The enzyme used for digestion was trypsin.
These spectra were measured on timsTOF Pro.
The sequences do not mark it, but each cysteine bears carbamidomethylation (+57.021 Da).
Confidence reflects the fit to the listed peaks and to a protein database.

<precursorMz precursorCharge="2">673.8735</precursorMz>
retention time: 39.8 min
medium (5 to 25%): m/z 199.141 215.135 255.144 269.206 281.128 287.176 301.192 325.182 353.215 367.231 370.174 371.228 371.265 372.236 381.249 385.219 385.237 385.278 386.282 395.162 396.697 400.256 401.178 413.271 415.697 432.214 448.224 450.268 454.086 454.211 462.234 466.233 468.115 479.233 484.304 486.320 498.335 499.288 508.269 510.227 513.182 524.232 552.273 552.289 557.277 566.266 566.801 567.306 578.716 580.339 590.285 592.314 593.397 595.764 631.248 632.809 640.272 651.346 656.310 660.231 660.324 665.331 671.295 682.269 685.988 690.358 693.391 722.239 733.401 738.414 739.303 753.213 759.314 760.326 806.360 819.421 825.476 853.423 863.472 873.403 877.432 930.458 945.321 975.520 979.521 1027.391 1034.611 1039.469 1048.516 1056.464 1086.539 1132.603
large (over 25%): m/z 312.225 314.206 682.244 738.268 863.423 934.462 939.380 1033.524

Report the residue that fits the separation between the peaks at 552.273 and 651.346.
The gap comes to 99.073. The residue that fits is valine (V), residue mass 99.068.

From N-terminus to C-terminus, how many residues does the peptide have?
Peptide length = 12 residues.

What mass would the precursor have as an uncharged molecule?
1345.732 Da, found by subtracting 1.00728 from the m/z and multiplying the difference by 2.

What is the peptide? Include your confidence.
1. ITVVAPDVTRFE	good

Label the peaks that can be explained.
314.206 (b3) | 367.231 (int(VVAP)) | 371.228 (int(TVVA)) | 385.278 (a4) | 413.271 (b4) | 432.214 (y7^2+) | 484.304 (b5) | 508.269 (y9-H2O^2+) | 552.273 (y4) | 566.801 (y10^2+) | 567.306 (y10^2+ iso1) | 651.346 (y5) | 863.423 (y7) | 934.462 (y8) | 1033.524 (y9) | 1034.611 (b10-H2O) | 1132.603 (y10)

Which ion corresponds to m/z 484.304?
The identity of the m/z 484.304 peak is b5: the first 5 residues (ITVVA), charge 1+.

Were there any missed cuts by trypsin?
1 altogether: after R10.